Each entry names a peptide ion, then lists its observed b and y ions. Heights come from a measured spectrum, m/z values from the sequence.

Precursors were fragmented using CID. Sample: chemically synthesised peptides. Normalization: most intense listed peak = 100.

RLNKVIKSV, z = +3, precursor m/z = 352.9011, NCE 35
118.086 5 y1
167.110 1 y3 2+
192.621 1 b3 2+
205.118 10 y2
223.652 3 y4 2+
256.669 4 b4 2+
270.192 11 b2
273.186 57 y5 2+
306.203 67 b5 2+
333.213 27 y3
362.745 8 b6 2+
384.235 18 b3
394.255 1 y7 2+
426.793 58 b7 2+
446.297 100 y4
450.797 1 y8 2+
470.309 21 b8 2+
512.330 74 b4
545.366 23 y5
611.399 3 b5
673.461 1 y6
724.483 9 b6
787.504 1 y7

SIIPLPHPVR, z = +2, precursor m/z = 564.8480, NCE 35
175.119 3 y1
201.123 16 b2
274.187 1 y2
303.180 15 y5 2+
314.207 13 b3
371.240 12 y3
379.732 2 b7 2+
408.248 100 y7 2+
411.260 4 b4
428.258 3 b8 2+
464.790 78 y8 2+
477.792 4 b9 2+
508.299 8 y4
521.332 3 y9 2+
524.344 14 b5
605.352 32 y5
621.397 2 b6
718.436 3 y6
758.456 5 b7
815.489 94 y7
855.509 1 b8
928.573 4 y8
954.577 9 b9
1041.657 1 y9

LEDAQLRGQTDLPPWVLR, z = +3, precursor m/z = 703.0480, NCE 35
243.134 6 b2
287.179 1 y4 2+
288.203 6 y2
335.705 10 y5 2+
358.161 6 b3
384.232 91 y6 2+
387.271 7 y3
429.198 3 b4
440.774 8 y7 2+
442.235 28 b8 2+
498.287 6 y8 2+
506.265 11 b9 2+
548.811 9 y9 2+
557.257 20 b5
573.351 12 y4
614.302 47 b11 2+
641.351 19 y11 2+
670.341 80 b6
670.404 80 y5
670.844 80 b12 2+
719.370 16 b13 2+
719.402 16 y12 2+
767.456 100 y6
775.944 11 y13 2+
826.442 12 b7
860.936 6 b15 2+
875.492 13 y15 2+
880.540 17 y7
883.463 87 b8
910.471 33 b16 2+
933.005 83 y16 2+
995.567 14 y8
997.526 11 y17 2+
1011.522 6 b9
1096.615 6 y9
1112.569 2 b10
1224.674 1 y10
1227.596 5 b11
1281.695 2 y11
1340.680 20 b12
1720.865 1 b15

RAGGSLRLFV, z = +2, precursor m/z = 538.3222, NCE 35
215.114 2 b5 2+
228.146 6 b2
265.155 11 y2
271.656 1 b6 2+
285.167 1 b3
324.216 1 y5 2+
342.188 8 b4
349.706 33 b7 2+
367.732 1 y6 2+
378.239 1 y3
396.242 4 y7 2+
406.248 8 b8 2+
429.220 7 b5
460.272 3 y9 2+
479.783 100 b9 2+
542.305 2 b6
647.424 1 y5
698.406 1 b7
734.456 3 y6
791.477 2 y7
848.499 18 y8
919.536 17 y9
958.558 10 b9